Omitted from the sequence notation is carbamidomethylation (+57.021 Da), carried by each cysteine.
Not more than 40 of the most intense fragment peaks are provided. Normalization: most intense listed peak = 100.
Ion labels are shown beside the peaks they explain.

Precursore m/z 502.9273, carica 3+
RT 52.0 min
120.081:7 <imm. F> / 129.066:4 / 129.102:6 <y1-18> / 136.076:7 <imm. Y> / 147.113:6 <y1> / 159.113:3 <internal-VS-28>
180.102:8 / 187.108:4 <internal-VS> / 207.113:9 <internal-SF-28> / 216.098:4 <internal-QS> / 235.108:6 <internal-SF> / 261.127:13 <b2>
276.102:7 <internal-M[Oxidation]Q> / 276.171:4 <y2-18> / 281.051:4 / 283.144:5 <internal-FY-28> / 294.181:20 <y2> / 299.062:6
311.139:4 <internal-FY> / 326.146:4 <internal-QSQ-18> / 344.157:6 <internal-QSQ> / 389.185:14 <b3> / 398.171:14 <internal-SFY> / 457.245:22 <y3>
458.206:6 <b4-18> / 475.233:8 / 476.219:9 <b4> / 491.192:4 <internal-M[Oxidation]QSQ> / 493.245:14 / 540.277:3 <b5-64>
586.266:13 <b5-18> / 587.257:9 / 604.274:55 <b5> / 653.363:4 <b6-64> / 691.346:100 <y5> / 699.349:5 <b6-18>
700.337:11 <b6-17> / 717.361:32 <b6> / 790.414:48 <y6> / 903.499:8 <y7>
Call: IM[Oxidation]QSQIVSFYFK
Confidence: secure
PTMs: oxidation on M2
Theoretical neutral mass: 1505.7588 Da
Precursor error: +0.8 ppm
Intensity explained: 90%
Protein: Interferon gamma (IFNG, P01579)
Residues: 67-78

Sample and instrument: Organism of origin: Homo sapiens. The proteins were cleaved with trypsin. Fragmentation was done with HCD.